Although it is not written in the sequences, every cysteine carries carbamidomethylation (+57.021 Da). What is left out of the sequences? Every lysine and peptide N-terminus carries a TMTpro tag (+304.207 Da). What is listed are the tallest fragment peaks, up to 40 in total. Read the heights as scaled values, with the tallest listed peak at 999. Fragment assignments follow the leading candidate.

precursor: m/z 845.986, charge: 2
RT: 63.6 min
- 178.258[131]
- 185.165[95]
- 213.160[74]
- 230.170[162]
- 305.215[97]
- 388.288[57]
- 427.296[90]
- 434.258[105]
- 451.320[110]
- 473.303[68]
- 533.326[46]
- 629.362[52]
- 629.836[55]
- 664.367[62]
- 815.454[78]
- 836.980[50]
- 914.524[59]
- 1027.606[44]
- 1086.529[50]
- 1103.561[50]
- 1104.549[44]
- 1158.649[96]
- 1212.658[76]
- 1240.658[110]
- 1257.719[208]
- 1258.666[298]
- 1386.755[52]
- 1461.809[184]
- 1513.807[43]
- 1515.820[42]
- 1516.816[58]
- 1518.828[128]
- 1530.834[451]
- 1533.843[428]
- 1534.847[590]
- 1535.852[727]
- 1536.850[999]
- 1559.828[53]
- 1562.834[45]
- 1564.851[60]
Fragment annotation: 451.320 (y1) | 815.454 (y5) | 914.524 (y6) | 1027.606 (y7) | 1158.649 (y8) | 1257.719 (y9) | 629.362 (y9^2) | 434.258 (b1) | 533.326 (b2) | 664.367 (b3) | 1240.658 (b9) | 1212.658 (a9) | 836.980 (parent-H2O^2) | 305.215 (intact tag)
Sequence: EVMIVGVGEK with a sodium ion in place of a proton (+21.982 Da) (unlocalised)
Probability: 0.90
Neutral mass: 1689.957 Da

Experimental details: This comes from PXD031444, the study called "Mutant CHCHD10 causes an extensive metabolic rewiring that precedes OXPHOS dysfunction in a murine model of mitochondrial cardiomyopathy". Source species: Mus musculus. The sample: material: heart. Proteolysis was carried out with trypsin. Precursors were fragmented using HCD; instrument: Orbitrap Fusion Lumos.